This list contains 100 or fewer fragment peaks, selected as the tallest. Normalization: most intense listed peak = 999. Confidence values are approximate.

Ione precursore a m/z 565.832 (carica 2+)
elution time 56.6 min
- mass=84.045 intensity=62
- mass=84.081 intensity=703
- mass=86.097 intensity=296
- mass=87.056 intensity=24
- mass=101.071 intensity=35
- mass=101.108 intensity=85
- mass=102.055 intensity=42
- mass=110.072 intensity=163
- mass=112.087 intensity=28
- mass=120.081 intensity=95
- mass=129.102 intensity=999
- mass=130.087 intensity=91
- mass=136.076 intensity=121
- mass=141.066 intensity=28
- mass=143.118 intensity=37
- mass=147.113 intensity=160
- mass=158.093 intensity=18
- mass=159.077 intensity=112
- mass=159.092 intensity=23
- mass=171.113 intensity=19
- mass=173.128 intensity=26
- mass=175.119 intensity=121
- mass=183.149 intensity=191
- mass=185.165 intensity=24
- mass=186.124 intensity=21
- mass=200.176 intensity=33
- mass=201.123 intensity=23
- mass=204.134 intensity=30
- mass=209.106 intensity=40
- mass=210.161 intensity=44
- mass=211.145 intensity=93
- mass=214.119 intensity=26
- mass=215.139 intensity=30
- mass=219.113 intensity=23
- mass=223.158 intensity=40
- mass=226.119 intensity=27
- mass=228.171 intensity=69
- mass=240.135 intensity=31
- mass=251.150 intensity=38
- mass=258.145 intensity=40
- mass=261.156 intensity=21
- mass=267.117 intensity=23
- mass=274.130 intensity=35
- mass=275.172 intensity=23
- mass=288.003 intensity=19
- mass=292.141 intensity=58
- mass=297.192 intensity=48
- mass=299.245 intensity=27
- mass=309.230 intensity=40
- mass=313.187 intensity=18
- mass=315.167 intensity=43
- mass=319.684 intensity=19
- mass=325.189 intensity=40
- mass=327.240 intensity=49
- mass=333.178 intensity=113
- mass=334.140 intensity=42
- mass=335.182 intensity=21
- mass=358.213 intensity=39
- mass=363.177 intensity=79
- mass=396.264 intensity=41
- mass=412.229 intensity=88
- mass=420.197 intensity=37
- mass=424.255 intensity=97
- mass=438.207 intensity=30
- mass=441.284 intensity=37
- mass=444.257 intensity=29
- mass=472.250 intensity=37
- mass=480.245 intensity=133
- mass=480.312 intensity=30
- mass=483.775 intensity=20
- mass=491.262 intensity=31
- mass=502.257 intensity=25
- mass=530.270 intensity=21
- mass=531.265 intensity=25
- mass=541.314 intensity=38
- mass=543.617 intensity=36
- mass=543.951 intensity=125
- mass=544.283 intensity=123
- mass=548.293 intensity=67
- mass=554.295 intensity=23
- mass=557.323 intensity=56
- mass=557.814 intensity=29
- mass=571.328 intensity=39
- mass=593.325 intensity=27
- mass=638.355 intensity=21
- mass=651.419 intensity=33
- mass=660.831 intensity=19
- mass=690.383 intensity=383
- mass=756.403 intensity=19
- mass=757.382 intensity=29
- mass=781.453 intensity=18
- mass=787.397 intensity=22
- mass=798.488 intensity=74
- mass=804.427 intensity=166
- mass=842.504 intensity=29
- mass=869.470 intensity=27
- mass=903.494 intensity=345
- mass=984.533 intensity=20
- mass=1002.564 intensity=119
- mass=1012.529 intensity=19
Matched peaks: 147.113 (y1) | 333.178 (y2) | 480.245 (y3) | 593.325 (y4) | 690.383 (y5) | 804.427 (y6) | 903.494 (y7) | 1002.564 (y8) | 228.171 (b2) | 327.240 (b3) | 441.284 (b4) | 651.419 (b6) | 798.488 (b7) | 129.102 (y1-H2O) | 130.087 (y1-NH3) | 315.167 (y2-H2O) | 787.397 (y6-NH3) | 210.161 (b2-H2O) | 211.145 (b2-NH3) | 309.230 (b3-H2O) | 424.255 (b4-NH3) | 261.156 (b5-NH3 2+) | 483.775 (b8-H2O 2+) | 101.108 (a1) | 200.176 (a2) | 299.245 (a3) | 557.323 (precursor-NH3 2+) | 313.187 (internal VVN) | 325.189 (internal NPL) | 358.213 (internal PLF) | 84.081 (immonium K-NH3) | 86.097 (immonium L/I) | 87.056 (immonium N) | 120.081 (immonium F)
Top candidate: KVVNPLFE[Carbamidomethyl]K
Conf.: favoured
Neutral mass: 1129.649 Da

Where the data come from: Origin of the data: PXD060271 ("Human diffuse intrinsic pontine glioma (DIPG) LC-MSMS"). The specimen is from Homo sapiens. Whole cell lysates pulled down with anti-Flag affinity gel; eluates run on SDS-PAGE, Coomassie-stained, all bands excised and in-gel digested; LC-MS/MS on Q Exactive HF; proteins searched against human UniProt at 1% FDR. Conditions of this sample: material: cells; extract: anti-Flag immunoprecipitation. Digest: trypsin. These are HCD spectra acquired on Q Exactive HF.